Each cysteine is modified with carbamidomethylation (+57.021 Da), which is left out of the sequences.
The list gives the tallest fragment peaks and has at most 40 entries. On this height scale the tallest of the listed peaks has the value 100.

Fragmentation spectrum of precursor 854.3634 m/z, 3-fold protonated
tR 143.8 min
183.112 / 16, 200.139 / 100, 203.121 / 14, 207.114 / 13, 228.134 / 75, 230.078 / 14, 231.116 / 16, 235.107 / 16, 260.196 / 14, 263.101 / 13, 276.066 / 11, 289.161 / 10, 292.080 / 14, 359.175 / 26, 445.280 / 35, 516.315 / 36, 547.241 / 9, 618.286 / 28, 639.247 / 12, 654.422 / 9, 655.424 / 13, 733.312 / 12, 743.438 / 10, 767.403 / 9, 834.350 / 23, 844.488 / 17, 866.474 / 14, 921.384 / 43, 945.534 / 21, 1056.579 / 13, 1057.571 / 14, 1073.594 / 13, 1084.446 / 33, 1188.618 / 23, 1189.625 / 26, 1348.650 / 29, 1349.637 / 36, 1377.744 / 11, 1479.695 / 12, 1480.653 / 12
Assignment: DFDNFLVSFDNYYSTDAEENR - 0.90
Mass error: +0.7 ppm
Matched intensity: 23%
Bonds covered: 9 of 20
Species: Cupriavidus metallidurans
Identified fragments:
235.107  a2
263.101  b2
289.161  y2
547.241  y4
618.286  y5
639.247  b5
733.312  y6
834.350  y7
921.384  y8
1084.446  y9

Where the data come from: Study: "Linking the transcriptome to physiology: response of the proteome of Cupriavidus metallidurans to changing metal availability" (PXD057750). In terms of species, the sample is from Cupriavidus metallidurans CH34. Sample details: medium: Tris-buffered mineral salt medium with sodium gluconate. Protease for the digest: trypsin. Acquisition details: instrument Orbitrap Exploris 480, fragmentation HCD.